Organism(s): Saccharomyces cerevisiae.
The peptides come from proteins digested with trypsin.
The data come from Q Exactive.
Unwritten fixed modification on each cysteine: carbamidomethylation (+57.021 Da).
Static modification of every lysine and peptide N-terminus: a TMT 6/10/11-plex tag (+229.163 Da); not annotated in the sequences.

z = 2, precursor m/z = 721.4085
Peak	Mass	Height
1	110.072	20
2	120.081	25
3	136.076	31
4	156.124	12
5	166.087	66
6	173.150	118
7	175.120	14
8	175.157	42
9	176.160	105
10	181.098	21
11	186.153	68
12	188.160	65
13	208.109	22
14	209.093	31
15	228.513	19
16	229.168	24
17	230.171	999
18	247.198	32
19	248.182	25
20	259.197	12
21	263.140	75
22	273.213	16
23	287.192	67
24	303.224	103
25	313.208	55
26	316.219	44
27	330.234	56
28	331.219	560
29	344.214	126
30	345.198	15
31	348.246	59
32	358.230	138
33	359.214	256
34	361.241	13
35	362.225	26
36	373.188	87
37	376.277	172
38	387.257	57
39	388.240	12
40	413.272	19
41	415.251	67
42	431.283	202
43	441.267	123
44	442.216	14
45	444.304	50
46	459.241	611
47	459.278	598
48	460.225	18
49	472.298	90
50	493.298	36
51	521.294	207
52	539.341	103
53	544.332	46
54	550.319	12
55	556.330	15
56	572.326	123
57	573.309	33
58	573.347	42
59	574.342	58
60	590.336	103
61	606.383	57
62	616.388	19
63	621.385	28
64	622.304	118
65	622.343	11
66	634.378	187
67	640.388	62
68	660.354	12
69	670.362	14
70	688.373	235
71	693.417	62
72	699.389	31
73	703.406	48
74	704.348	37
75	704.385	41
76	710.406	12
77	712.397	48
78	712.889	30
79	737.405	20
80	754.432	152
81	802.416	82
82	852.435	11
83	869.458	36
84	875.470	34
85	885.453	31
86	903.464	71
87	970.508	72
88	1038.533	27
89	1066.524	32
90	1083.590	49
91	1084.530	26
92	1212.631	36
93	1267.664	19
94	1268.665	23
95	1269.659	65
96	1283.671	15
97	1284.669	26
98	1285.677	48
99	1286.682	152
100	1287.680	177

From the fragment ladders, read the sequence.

At charge 2+, a precursor m/z of 721.4085 gives a neutral mass of 1440.802 Da.

y series, C-terminal residue first, counted from water plus a proton (19.018):
y1 376.277: +357.259 = K(+229.16)
y2 539.341: +163.064 = Y
y3 640.388: +101.047 = T
y4 754.432: +114.044 = N
y5 869.458: +115.026 = D
y6 970.508: +101.050 = T
y7 1083.590: +113.082 = L/I
From the final y ion to the whole peptide (MH+): 358.22 = E with the terminal +229.16

The b-ion series, read from the N-terminus, with a start of 1.007 (one proton):
b1 359.214: +358.207 = E with the terminal +229.16
b2 472.298: +113.084 = L/I
b3 573.347: +101.049 = T
b4 688.373: +115.026 = D
b5 802.416: +114.043 = N
b6 903.464: +101.048 = T
b7 1066.524: +163.060 = Y
Subtract the last b ion from the whole peptide (MH+, less water): 357.28 = K(+229.16)

With a calculated mass of 1440.787 Da, ELTDNTYK is the matched peptide. These steps cannot tell L from I.

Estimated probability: 90%
Interpreted peaks: cleaved tag (230.171) | a1+ (331.219) | b1+ (359.214) | b4+ (688.373) | y1+ (376.277) | y4+ (754.432) | y2+ (539.341) | b2+ (472.298) | b5+ (802.416) | y6+ (970.508) | b6+ (903.464) | y3+ (640.388) | a2+ (444.304) | y7+ (1083.590) | prec-H2O++ (712.397) | b3+ (573.347) | y5+ (869.458) | a6+ (875.470) | b7+ (1066.524) | b6-H2O+ (885.453) | Imm-Y (136.076) | prec-NH3++ (712.889) | a7+ (1038.533) | y4-NH3+ (737.405) | b4-H2O+ (670.362) | y5-NH3+ (852.435)